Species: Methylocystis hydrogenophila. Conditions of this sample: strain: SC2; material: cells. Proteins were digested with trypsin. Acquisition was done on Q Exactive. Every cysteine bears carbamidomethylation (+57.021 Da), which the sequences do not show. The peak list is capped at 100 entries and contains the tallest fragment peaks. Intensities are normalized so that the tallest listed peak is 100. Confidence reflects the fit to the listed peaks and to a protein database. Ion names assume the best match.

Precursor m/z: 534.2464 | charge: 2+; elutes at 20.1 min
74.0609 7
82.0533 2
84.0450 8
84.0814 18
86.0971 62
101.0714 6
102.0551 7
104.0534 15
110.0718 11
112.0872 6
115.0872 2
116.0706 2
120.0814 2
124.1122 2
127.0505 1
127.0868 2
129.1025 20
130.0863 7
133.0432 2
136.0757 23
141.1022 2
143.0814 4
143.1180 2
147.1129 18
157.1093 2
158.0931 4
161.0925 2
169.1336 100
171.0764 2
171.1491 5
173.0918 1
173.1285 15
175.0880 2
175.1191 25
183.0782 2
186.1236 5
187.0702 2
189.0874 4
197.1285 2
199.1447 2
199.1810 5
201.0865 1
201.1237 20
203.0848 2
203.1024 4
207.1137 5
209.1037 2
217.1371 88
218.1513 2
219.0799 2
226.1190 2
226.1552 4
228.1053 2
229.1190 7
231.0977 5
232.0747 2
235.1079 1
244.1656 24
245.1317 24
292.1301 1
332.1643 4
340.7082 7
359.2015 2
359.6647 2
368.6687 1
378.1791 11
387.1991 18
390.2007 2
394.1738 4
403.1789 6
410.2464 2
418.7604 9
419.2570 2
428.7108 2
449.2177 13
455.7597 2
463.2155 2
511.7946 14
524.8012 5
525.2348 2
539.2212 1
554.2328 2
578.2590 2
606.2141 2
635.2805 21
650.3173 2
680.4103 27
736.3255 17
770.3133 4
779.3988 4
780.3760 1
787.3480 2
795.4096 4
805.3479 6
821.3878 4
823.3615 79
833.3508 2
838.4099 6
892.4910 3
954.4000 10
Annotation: 147.1129 (y(1) +K), 218.1513 (y(2) +A), 378.1791 (y(3) +C), 449.2177 (y(4) +A), 578.2590 (y(5) +E), 635.2805 (y(6) +G), 736.3255 (y(7) +T), 368.6687 (y(7)(2+)), 823.3615 (y(8) +S), 954.4000 (y(9) +M), 245.1317 (b(2) +LM), 332.1643 (b(3) +S), 129.1025 (y(1)-H2O), 130.0863 (y(1)-NH3), 201.1237 (y(2)-NH3), 359.6647 (y(7)-H2O(2+)), 805.3479 (y(8)-H2O), 403.1789 (y(8)-H2O(2+)), 217.1371 (a(2)), 525.2348 (precursor-H2O(2+)), 161.0925 (ST-CO internal), 171.0764 (ST-H2O internal), 173.0918 (EA-CO internal), 183.0782 (EA-H2O internal), 187.0702 (GE internal), 189.0874 (ST internal), 201.0865 (EA internal), 219.0799 (MS internal), 232.0747 (AC internal), 74.0609 (immonium T), 84.0450 (immonium E-H2O), 84.0814 (immonium K-NH3), 86.0971 (immonium L/I), 102.0551 (immonium E), 104.0534 (immonium M), 133.0432 (immonium C(cam))
Likeliest peptide: LMSTGEACAK
Conf.: 99%
Modified residues: only the fixed ones
Monoisotopic mass: 1066.4787 Da
Precursor error: -0.4 ppm
Bond coverage: 9 of 9
Source protein: Glycoside hydrolase family 3 protein (F7D13_07180, A0ABX6EGD2)
Neutral mass: 1066.478 Da